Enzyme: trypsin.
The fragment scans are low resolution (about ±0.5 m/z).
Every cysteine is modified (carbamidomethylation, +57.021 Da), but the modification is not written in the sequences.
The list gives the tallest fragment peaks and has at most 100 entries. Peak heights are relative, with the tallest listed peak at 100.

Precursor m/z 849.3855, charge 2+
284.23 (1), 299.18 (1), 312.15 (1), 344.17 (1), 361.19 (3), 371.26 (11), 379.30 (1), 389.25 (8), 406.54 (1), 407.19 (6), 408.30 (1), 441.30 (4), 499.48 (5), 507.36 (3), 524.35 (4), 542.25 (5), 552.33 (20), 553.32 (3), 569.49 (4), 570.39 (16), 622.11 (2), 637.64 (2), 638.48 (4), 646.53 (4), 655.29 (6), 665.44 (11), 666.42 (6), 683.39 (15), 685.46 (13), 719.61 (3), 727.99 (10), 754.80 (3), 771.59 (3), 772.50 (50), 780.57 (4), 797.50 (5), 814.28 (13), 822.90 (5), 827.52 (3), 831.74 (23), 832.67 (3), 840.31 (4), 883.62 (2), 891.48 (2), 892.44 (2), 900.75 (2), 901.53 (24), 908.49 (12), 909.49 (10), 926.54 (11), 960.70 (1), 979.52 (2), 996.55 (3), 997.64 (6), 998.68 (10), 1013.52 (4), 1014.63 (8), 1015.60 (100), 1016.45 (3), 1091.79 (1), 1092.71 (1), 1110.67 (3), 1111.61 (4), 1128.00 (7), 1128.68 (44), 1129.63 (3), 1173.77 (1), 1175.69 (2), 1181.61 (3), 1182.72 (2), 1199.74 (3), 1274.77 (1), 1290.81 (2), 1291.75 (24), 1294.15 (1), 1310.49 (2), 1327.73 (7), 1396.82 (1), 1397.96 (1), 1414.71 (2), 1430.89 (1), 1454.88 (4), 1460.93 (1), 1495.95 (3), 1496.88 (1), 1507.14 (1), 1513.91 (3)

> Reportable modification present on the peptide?
Yep: a heavy SILAC label on R14.

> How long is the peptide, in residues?
Residues: 14.

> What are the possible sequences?
ENYYINESDAQSVR[+10.0083]
Probability correct: 0.99
Runners-up: n/a

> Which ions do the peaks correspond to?
371.26 [y3] | 379.30 [a3] | 389.25 [b3-H2O] | 407.19 [b3] | 408.30 [b3 13C] | 499.48 [y4] | 542.25 [a4] | 552.33 [b4-H2O] | 570.39 [y5 or b4] | 646.53 [y11²⁺] | 665.44 [b5-H2O] | 683.39 [b5] | 685.46 [y6] | 727.99 [y12²⁺] | 772.50 [y7] | 780.57 [b6-NH3] | 797.50 [b6] | 883.62 [y8-H2O] | 901.53 [y8] | 908.49 [b7-H2O] | 926.54 [b7] | 996.55 [b8-NH3] | 997.64 [y9-H2O] | 1013.52 [b8] | 1015.60 [y9] | 1016.45 [y9 13C] | 1128.68 [y10] | 1129.63 [y10 13C] | 1181.61 [b10-H2O] | 1199.74 [b10] | 1291.75 [y11] | 1327.73 [b11] | 1414.71 [b12] | 1454.88 [y12]

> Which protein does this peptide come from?
Septation ring formation regulator EzrA (ezrA, A6QHQ1), residues 338 to 351.

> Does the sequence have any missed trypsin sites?
No missed cleavages.